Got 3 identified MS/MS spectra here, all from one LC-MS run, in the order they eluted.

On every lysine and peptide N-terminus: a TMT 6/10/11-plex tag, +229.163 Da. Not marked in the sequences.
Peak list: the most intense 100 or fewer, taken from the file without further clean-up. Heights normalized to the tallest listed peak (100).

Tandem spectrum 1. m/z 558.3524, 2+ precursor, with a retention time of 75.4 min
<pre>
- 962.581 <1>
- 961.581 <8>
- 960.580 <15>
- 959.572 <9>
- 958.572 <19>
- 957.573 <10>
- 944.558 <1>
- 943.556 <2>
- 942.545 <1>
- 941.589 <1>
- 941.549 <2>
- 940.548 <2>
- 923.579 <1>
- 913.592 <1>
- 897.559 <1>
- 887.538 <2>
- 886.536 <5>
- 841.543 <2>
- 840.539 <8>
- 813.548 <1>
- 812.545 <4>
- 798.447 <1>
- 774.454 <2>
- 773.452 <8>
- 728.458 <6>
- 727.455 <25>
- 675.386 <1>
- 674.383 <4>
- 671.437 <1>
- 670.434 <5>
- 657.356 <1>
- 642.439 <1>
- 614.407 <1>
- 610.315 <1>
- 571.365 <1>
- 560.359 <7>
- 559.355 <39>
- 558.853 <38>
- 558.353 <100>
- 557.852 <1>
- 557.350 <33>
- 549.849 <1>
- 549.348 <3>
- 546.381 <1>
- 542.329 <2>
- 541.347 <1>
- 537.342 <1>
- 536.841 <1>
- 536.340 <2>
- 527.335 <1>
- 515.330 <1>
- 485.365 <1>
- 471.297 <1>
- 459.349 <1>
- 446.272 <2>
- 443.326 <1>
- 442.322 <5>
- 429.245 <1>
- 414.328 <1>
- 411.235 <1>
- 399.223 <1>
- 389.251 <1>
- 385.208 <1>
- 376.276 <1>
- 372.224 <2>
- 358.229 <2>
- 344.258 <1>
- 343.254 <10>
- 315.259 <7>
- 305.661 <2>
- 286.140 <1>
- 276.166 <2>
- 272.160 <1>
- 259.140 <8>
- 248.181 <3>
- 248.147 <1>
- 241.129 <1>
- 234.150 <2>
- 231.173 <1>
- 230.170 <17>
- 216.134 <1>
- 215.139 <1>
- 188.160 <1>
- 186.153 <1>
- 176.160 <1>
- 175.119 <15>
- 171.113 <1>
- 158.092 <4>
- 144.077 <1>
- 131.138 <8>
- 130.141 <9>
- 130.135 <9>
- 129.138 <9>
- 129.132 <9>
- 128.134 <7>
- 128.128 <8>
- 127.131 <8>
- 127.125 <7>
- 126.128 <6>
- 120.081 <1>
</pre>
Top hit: LVDLGLTR
Confidence: near certain
Cleavages seen: 6 of 7 | Protein: LD24696p (Ar4, Q7JVH6) | Stretches of unproven order: D3-L4
Fragment matches: reporter ion (126.128), reporter ion (127.125), reporter ion (127.131), reporter ion (128.128), reporter ion (128.134), reporter ion (129.132), reporter ion (129.138), reporter ion (130.135), reporter ion (130.141), reporter ion (131.138), y1-NH3 (158.092), internal-LG (171.113), y1 (175.119), internal-LT (215.139), whole tag (230.170), whole tag iso1 (231.173), y2-NH3 (259.140), internal-GLT (272.160), y2 (276.166), internal-DLG (286.140), a1 (315.259), b1 (343.254), b1 iso1 (344.258), y3-NH3 (372.224), internal-VDLG (385.208), y3 (389.251), internal-DLGL (399.223), a2 (414.328), y4-NH3 (429.245), b2 (442.322), b2 iso1 (443.326), y4 (446.272), y5-H2O (541.347), y5-NH3 (542.329), prec-H2O++ (549.348), prec-H2O++ iso1 (549.849), prec++ (558.353), prec++ iso1 (558.853), prec++ iso2 (559.355), a4 (642.439), y6-NH3 (657.356), b4 (670.434), b4 iso1 (671.437), y6 (674.383), y6 iso1 (675.386), b5 (727.455), b5 iso1 (728.458), y7 (773.452), y7 iso1 (774.454), a6 (812.545), a6 iso1 (813.548), b6 (840.539), b6 iso1 (841.543), a7 (913.592), b7-H2O (923.579), b7 (941.589)

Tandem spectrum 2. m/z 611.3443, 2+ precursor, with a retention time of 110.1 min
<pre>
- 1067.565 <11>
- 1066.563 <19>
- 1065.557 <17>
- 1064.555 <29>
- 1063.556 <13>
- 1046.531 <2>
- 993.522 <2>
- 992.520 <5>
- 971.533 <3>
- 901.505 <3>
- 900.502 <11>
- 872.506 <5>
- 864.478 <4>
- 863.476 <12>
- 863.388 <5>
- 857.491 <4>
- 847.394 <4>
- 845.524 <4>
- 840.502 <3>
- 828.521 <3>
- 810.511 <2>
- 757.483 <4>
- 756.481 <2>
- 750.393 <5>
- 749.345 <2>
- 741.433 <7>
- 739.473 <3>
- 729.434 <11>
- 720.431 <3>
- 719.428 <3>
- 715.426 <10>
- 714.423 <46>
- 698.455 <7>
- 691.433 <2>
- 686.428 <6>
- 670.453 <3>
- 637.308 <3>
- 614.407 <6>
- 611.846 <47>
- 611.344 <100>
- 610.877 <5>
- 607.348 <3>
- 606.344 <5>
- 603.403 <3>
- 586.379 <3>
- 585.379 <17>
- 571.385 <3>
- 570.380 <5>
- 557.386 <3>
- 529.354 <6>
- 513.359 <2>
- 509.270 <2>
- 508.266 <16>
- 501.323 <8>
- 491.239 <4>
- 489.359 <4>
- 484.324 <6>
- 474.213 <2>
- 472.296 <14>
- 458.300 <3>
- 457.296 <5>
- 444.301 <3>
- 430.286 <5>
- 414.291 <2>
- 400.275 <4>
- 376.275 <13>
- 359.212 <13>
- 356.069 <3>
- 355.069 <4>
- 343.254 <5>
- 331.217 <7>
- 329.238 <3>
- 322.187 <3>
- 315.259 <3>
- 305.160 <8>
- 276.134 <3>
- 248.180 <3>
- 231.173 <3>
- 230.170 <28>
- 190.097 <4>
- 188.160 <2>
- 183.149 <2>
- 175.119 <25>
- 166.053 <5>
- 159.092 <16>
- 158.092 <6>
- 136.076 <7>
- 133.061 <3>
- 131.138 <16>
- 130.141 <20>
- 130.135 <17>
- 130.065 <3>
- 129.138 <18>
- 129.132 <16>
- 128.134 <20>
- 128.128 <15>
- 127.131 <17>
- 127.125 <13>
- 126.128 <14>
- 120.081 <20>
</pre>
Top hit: ELLEWFR
Confidence: near certain
Cleavages seen: 6 of 6 | Stretches of unproven order: none
Fragment matches: imm(F) (120.081), reporter ion (126.128), reporter ion (127.125), reporter ion (127.131), reporter ion (128.128), reporter ion (128.134), reporter ion (129.132), reporter ion (129.138), reporter ion (130.135), reporter ion (130.141), reporter ion (131.138), y1-NH3 (158.092), imm(W) (159.092), y1 (175.119), whole tag (230.170), whole tag iso1 (231.173), y2-NH3 (305.160), y2 (322.187), a1 (331.217), b1 (359.212), a2 (444.301), b2 (472.296), y3-NH3 (491.239), y3 (508.266), y3 iso1 (509.270), a3 (557.386), b3 (585.379), b3 iso1 (586.379), prec++ (611.344), prec++ iso1 (611.846), y4 (637.308), a4 (686.428), b4 (714.423), b4 iso1 (715.426), y5 (750.393), y6 (863.476), y6 iso1 (864.478), a5 (872.506), b5 (900.502), b5 iso1 (901.505)

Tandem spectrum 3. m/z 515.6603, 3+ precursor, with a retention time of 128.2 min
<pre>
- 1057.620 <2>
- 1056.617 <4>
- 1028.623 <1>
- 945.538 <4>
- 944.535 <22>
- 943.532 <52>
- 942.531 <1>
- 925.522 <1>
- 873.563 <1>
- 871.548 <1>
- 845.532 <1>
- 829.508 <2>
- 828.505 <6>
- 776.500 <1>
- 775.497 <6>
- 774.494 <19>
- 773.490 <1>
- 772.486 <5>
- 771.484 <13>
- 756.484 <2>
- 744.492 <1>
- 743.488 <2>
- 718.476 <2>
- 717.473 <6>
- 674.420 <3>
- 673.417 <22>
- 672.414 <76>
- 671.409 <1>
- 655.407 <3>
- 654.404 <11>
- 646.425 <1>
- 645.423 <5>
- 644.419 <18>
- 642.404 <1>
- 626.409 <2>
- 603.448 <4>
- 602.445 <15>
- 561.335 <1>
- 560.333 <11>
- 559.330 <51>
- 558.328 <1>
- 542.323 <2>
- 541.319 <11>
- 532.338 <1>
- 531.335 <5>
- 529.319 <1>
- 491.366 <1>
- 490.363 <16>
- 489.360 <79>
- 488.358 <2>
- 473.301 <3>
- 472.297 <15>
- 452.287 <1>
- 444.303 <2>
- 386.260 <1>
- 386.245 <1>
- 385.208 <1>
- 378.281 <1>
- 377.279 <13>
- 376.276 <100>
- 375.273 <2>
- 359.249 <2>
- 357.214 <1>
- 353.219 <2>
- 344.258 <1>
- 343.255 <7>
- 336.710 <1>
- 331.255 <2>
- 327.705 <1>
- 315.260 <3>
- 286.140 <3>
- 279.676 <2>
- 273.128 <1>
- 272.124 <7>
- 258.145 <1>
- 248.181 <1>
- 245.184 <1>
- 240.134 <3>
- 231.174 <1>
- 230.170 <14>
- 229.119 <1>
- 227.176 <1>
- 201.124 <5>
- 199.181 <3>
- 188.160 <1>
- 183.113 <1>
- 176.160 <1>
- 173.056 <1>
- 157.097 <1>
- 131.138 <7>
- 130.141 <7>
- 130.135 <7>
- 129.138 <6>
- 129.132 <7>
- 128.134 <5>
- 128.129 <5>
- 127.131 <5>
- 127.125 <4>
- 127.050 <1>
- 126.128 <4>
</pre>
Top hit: LESLVGDLIK
Confidence: near certain
Cleavages seen: 9 of 9 | Protein: Heat shock 70 kDa protein cognate 5 (Hsc70-5, P29845) | Stretches of unproven order: none
Fragment matches: reporter ion (126.128), reporter ion (127.125), reporter ion (127.131), reporter ion (128.129), reporter ion (128.134), reporter ion (129.132), reporter ion (129.138), reporter ion (130.135), reporter ion (130.141), reporter ion (131.138), internal-VG (157.097), internal-GD (173.056), internal-SL-H2O (183.113), internal-LI-CO (199.181), internal-SL (201.124), internal-LI (227.176), internal-DL (229.119), whole tag (230.170), whole tag iso1 (231.174), y2++ (245.184), internal-VGD (272.124), internal-VGD iso1 (273.128), internal-GDL (286.140), a1 (315.260), b1 (343.255), b1 iso1 (344.258), internal-SLVG (357.214), y1-NH3 (359.249), y1 (376.276), y1 iso1 (377.279), y1 iso2 (378.281), internal-LVGD (385.208), a2 (444.303), b2 (472.297), b2 iso1 (473.301), y2 (489.360), y2 iso1 (490.363), y2 iso2 (491.366), a3 (531.335), a3 iso1 (532.338), b3-H2O (541.319), b3-H2O iso1 (542.323), b3 (559.330), b3 iso1 (560.333), b3 iso2 (561.335), y3 (602.445), y3 iso1 (603.448), a4 (644.419), a4 iso1 (645.423), a4 iso2 (646.425), b4-H2O (654.404), b4-H2O iso1 (655.407), b4 (672.414), b4 iso1 (673.417), b4 iso2 (674.420), y4 (717.473), y4 iso1 (718.476), a5 (743.488), a5 iso1 (744.492), y5-H2O (756.484), b5 (771.484), b5 iso1 (772.486), b5 iso2 (773.490), y5 (774.494), y5 iso1 (775.497), y5 iso2 (776.500), b6 (828.505), b6 iso1 (829.508), y6 (873.563), b7-H2O (925.522), b7 (943.532), b7 iso1 (944.535), b7 iso2 (945.538), a8 (1028.623), b8 (1056.617), b8 iso1 (1057.620)

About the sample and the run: Derived from Drosophila melanogaster. Sample details: run type: fraction series; strain: w1118; material: thorax (skeletal muscle), male; mixed conditions: age 1 week and 8 weeks; fraction: 6. Peptides were produced with trypsin as the protease. Spectra were recorded on Orbitrap Fusion using HCD fragmentation.